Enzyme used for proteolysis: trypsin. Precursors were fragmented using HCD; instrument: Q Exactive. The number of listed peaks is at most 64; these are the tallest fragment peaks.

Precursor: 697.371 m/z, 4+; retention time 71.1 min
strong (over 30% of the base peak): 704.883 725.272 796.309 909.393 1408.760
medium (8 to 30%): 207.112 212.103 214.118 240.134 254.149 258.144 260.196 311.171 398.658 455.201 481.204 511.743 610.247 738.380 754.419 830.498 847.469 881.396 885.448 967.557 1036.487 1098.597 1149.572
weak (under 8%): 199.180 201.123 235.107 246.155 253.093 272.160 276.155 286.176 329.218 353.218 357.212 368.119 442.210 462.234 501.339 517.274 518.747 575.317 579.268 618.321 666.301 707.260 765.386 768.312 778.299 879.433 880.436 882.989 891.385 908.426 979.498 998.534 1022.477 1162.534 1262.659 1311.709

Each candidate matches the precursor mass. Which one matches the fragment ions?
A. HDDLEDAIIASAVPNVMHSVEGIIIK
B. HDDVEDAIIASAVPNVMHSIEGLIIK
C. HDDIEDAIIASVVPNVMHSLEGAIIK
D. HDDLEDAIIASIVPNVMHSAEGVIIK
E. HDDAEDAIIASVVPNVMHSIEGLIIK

HDDIEDAIIASVVPNVMHSLEGAIIK (C). Matched fragment ions of the b and y series: 14 for A, 3 for B, 22 for C, 14 for D and 3 for E.

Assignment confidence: firm
Peak annotations: 796.309 b7, 909.393 b8, 704.883 y13²⁺, 1408.760 y13, 725.272 b6, 240.134 internal ASV-H2O, 311.171 internal VPN, 258.144 internal ASV, 212.103 internal PN, 754.419 y14²⁺, 967.557 y9, 260.196 y2, 1098.597 y10, 481.204 b4, 254.149 internal IAS-H2O, 511.743 b9²⁺, 610.247 b5, 830.498 y8, 455.201 b8²⁺, 398.658 b7²⁺, 214.118 internal NV, 847.469 y16²⁺, 881.396 a8, 357.212 internal ASVV, 368.119 b3, 1162.534 b11-H2O, 882.989 y17²⁺, 253.093 b2, 1022.477 b9, 501.339 y5, 778.299 b7-H2O, 768.312 a7, 579.268 internal PNVMH, 442.210 internal PNVM, 707.260 b6-H2O, 272.160 internal IAS, 891.385 b8-H2O, 286.176 internal SVV, 201.123 internal SL, 1311.709 y12, 666.301 internal PNVMHS